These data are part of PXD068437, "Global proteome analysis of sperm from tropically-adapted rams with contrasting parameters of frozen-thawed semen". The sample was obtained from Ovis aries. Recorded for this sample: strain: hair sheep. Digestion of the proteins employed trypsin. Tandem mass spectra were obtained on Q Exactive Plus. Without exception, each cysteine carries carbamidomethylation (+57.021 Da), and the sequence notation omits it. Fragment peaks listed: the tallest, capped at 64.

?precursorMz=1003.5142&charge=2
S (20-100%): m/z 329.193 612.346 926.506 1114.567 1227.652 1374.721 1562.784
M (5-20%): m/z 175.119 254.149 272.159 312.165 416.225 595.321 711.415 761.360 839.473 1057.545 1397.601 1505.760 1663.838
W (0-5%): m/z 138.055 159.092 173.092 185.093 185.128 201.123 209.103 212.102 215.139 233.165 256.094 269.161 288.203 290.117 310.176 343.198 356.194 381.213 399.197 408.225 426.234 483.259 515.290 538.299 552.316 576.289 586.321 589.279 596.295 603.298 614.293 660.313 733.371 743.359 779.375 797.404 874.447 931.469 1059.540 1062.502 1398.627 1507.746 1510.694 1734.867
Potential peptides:
  GTLATGMFLGMSQVPVSPGR [confident]
Chemical formula: C87H144N24O26S2; Monoisotopic mass: 2005.0125 Da; Error: +0.7 ppm; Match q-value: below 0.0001; Protein: Uncharacterized protein (IQCN, A0AC11ESG5); Taxon: Ovis aries; Measured neutral mass: 2005.014 Da
Peaks accounted for: 173.092 is int AT, 175.119 is y1, 185.093 is int SP, 185.128 is int LA, 215.139 is int TL, 254.149 is b3-H2O, 272.159 is b3, 290.117 is int TGM, 312.165 is y3-NH3, 329.193 is y3, 343.198 is b4, 381.213 is int PVSP, 399.197 is y4-NH3, 416.225 is y4, 426.234 is b5-H2O, 483.259 is b6-H2O, 515.290 is y5, 595.321 is y6-NH3, 612.346 is y6, 614.293 is b7-H2O, 711.415 is y7, 761.360 is b8-H2O, 779.375 is b8, 839.473 is y8, 874.447 is b9-H2O, 926.506 is y9, 931.469 is b10-H2O, 1057.545 is y10, 1062.502 is b11-H2O, 1114.567 is y11, 1227.652 is y12, 1374.721 is y13, 1505.760 is y14, 1562.784 is y15, 1663.838 is y16, 1734.867 is y17